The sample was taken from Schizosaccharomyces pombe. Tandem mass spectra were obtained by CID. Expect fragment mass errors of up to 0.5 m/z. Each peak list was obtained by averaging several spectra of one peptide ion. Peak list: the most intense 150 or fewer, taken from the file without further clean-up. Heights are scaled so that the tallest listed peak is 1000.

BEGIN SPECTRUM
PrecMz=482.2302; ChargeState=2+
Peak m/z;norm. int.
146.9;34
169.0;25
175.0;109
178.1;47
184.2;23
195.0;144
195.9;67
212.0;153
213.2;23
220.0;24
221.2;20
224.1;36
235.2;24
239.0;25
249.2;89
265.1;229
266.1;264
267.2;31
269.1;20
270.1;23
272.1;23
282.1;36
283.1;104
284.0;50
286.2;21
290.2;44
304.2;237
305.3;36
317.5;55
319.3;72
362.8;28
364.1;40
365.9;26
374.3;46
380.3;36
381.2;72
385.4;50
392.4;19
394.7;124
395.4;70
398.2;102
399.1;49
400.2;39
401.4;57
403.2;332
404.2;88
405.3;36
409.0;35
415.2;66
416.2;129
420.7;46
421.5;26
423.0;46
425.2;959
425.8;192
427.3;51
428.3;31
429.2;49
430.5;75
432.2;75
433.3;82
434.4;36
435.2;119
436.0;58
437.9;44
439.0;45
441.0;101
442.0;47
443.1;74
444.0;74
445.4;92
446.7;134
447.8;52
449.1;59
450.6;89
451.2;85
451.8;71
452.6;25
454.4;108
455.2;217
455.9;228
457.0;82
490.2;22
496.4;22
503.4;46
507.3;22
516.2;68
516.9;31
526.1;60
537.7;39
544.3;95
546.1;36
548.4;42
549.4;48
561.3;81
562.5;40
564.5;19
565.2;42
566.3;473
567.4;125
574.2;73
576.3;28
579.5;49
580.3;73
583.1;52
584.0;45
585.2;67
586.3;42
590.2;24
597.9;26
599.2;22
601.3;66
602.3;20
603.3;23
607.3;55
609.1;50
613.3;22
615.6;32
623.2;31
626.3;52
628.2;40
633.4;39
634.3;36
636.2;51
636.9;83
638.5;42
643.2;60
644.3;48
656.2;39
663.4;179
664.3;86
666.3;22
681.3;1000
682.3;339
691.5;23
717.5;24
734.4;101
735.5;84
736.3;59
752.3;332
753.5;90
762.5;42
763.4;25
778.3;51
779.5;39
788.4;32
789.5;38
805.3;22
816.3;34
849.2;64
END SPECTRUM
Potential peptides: {"NPADYVER": "confident"}
Molecular formula: C41H62N12O15 | Explained intensity: 42% | Source protein: Glutamate--cysteine ligase (gcs1, Q09768) | Organism: Schizosaccharomyces pombe
Fragment matches: 175.0 (y1); 195.0 (b2-NH3); 212.0 (b2); 265.1 (b3-H2O); 266.1 (b3-NH3); 283.1 (b3); 304.2 (y2); 398.2 (b4); 403.2 (y3); 404.2 (y3 isotope); 425.2 (y7²⁺); 561.3 (b5); 566.3 (y4); 567.4 (y4 isotope); 643.2 (b6-NH3); 681.3 (y5); 682.3 (y5 isotope); 752.3 (y6)